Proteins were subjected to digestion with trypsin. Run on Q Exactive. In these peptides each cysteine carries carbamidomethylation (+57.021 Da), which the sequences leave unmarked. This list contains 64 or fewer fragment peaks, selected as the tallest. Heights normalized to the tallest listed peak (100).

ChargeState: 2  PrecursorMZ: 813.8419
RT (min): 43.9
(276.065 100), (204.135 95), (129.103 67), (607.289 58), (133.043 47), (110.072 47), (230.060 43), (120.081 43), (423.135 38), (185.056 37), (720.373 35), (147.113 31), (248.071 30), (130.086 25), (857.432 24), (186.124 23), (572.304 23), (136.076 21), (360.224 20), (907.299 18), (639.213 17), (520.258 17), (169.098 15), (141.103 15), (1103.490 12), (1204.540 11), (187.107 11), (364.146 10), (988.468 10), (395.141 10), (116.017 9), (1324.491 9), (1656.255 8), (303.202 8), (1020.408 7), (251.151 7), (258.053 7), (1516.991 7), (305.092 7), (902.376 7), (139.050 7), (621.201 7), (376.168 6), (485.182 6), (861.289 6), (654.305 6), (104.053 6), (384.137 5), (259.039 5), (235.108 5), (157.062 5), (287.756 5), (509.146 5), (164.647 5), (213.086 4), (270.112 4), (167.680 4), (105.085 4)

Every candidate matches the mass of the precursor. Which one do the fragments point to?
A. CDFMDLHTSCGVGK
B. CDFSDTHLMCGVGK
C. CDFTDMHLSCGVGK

It's C: CDFTDMHLSCGVGK.

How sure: 99%
Peak labels: 104.05 (M immonium) | 110.07 (H immonium) | 120.08 (F immonium) | 129.10 (y1-H2O) | 130.09 (y1-NH3) | 133.04 (a1) | 147.11 (y1) | 186.12 (y2-H2O) | 187.11 (y2-NH3) | 204.14 (y2) | 248.07 (a2) | 251.15 (HL internal) | 258.05 (b2-H2O) | 276.07 (b2) | 303.20 (y3) | 305.09 (SCG internal) | 360.22 (y4) | 384.14 (DMH internal) | 395.14 (a3) | 423.14 (b3) | 485.18 (TDMH internal) | 520.26 (y5) | 607.29 (y6) | 621.20 (b5-H2O) | 639.21 (b5) | 720.37 (y7) | 857.43 (y8) | 907.30 (b7) | 988.47 (y9) | 1020.41 (b8) | 1103.49 (y10) | 1204.54 (y11) | 1324.49 (b11)